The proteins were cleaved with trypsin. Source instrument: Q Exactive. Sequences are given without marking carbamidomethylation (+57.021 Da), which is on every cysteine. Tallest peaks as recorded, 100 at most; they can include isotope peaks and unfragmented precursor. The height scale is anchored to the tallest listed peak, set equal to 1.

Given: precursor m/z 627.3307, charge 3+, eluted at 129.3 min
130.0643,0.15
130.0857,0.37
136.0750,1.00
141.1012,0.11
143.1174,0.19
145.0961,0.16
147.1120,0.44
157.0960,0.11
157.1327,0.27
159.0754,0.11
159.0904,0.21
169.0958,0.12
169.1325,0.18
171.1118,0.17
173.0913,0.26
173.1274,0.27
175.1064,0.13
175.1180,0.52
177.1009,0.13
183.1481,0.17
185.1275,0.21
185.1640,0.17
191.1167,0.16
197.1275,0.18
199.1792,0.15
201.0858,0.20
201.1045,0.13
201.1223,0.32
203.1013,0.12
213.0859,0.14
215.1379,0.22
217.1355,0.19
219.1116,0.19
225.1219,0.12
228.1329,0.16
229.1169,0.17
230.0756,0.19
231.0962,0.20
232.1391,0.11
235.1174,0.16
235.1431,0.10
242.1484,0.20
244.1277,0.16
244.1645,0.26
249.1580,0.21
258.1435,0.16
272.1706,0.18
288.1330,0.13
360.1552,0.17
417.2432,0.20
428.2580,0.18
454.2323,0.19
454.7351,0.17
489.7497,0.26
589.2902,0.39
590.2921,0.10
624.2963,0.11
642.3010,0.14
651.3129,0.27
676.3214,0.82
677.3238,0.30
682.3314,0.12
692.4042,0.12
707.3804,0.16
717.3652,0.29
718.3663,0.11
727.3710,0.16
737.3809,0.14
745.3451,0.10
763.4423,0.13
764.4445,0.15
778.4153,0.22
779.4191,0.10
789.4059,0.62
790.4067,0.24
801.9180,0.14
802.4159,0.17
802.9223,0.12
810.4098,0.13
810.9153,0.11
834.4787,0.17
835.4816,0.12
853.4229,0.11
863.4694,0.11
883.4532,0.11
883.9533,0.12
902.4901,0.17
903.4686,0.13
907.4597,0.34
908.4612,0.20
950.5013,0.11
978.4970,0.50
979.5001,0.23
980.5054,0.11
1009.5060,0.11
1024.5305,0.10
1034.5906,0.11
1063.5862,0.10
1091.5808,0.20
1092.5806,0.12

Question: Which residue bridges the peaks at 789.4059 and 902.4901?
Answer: Measured gap 113.0842 versus residue mass 113.0841: a match to leucine or isoleucine (L/I).

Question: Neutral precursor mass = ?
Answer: Neutral mass: 1878.970 Da; formula: (m/z − 1.00728) × 3.

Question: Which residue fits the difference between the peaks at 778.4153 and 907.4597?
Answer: The residue matching the gap of 129.0444 is glutamate (E), residue mass 129.0426.

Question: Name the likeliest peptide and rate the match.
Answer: ERNPPLAEALLSGDLER
Confidence in the match: 90%

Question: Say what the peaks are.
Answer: y1 at 175.1180 | internal-LSG at 258.1435 | y3 at 417.2432 | b8^2+ at 454.2323 | b8^2+ isotope at 454.7351 | b9^2+ at 489.7497 | y5 at 589.2902 | y5 isotope at 590.2921 | y6 at 676.3214 | y6 isotope at 677.3238 | b6 at 707.3804 | b7 at 778.4153 | b7 isotope at 779.4191 | y7 at 789.4059 | y7 isotope at 790.4067 | y8 at 902.4901 | b8 at 907.4597 | b8 isotope at 908.4612 | a9 at 950.5013 | b9 at 978.4970 | b9 isotope at 979.5001 | b9 2nd isotope at 980.5054 | a10 at 1063.5862 | b10 at 1091.5808 | b10 isotope at 1092.5806

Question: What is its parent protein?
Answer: DNA-damage inducible protein 2 (DDI2, A0A671WG76), residues 187 to 203.

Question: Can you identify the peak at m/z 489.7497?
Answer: m/z 489.7497 represents b9^2+, namely the first 9 residues (ERNPPLAEA), charge 2+.

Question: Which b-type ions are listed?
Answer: b6, b7, b8, b9 and b10.

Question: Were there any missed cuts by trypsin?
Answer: The missed-cleavage count is 1, with no cut after R2.